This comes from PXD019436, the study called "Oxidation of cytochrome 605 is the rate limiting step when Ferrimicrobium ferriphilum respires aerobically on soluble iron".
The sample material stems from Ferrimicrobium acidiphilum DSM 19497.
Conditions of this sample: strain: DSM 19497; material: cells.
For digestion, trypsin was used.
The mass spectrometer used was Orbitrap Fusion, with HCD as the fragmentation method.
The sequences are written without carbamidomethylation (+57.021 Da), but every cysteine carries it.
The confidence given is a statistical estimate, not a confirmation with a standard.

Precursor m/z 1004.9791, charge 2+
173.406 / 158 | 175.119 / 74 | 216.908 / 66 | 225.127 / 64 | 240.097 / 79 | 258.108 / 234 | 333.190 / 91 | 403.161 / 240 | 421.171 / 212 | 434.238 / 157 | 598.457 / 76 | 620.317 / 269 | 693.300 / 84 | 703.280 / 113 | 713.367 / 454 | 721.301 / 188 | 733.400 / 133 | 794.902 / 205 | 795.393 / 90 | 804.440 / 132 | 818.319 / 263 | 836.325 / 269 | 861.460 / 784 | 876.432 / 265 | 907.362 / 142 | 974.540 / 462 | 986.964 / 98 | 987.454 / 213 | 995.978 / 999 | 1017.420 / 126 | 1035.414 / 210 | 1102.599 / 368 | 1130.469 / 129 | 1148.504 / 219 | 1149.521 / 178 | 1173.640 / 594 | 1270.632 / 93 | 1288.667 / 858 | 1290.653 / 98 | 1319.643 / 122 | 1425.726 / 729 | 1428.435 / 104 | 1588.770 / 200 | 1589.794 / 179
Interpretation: EQYYHDAQLGALWTASR
Match confidence: 99%
Alternative assignments: none in contention
Modifications: none; Theoretical neutral mass: 2007.9439 Da; Source protein: Cytochrome aa3 subunit 3 (FEAC_24980, A0A0D8FRA8); Residues: 17-33; Observed mass: 2007.944 Da
Peak labels:
175.119  y1+
240.097  b2-H2O+
258.108  b2+
333.190  y3+
403.161  b3-H2O+
421.171  b3+
434.238  y4+
620.317  y5+
693.300  a5+
703.280  b5-H2O+
713.367  y13++
721.301  b5+
733.400  y6+
794.902  y14++
804.440  y7+
818.319  b6-H2O+
836.325  b6+
861.460  y8+
876.432  y15++
907.362  b7+
974.540  y9+
995.978  p-H2O++
1017.420  b8-H2O+
1035.414  b8+
1102.599  y10+
1148.504  b9+
1173.640  y11+
1288.667  y12+
1425.726  y13+
1588.770  y14+